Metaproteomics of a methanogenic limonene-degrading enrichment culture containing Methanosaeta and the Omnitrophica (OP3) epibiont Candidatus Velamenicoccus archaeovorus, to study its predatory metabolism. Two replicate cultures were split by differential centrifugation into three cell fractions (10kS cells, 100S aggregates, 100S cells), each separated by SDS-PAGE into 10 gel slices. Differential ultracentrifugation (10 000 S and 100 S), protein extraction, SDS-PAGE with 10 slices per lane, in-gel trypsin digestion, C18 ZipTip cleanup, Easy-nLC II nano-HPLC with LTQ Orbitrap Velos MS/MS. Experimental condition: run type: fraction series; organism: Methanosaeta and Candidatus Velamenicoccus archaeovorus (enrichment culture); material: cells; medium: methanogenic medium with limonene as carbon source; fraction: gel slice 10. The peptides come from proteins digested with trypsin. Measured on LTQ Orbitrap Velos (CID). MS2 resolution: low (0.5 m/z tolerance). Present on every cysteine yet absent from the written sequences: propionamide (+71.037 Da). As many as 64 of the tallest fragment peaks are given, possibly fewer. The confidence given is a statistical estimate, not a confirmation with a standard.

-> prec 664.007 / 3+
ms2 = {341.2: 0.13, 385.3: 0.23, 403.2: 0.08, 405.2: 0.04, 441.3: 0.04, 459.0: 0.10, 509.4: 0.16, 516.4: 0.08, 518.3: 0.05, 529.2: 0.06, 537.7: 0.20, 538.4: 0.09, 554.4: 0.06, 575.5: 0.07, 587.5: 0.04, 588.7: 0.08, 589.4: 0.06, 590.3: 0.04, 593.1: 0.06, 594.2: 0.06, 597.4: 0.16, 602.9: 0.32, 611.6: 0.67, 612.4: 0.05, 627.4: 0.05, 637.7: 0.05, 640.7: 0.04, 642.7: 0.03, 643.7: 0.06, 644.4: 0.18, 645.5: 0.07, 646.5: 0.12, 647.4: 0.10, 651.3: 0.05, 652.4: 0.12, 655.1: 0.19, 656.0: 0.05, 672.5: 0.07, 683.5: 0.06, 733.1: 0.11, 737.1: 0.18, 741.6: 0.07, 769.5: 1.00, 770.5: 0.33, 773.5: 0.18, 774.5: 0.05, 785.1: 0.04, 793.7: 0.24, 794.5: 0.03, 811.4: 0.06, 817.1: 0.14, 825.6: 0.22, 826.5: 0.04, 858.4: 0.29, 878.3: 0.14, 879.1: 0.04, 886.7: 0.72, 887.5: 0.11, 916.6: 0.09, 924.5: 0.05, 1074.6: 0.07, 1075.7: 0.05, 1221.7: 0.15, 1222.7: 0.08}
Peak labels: {"y3": 341.2, "y5": 509.4, "y7": 769.5, "y7++": 385.3, "y8": 916.6, "y8++": 459.0, "y13++": 737.1, "y14++": 793.7, "y15++": 858.4, "y16++": 886.7, "b4": 405.2, "b5": 518.3, "b10": 1074.6, "b10++": 537.7, "b11": 1221.7, "b11++": 611.6, "b13++": 741.6, "b15++": 825.6, "y7 isotope": 770.5, "b10 isotope": 1075.7, "b11 isotope": 1222.7}
Possible sequences: {"AFGEIEKNANFPYPAPPK": "secure"}
Intensity explained: 59% | Cleavages seen: 8 of 17 | Precursor neutral mass: 1988.999 Da | Residues the ladder does not order: A1-F2, E6-N10, P12-Y13, P14-A15, P16-K18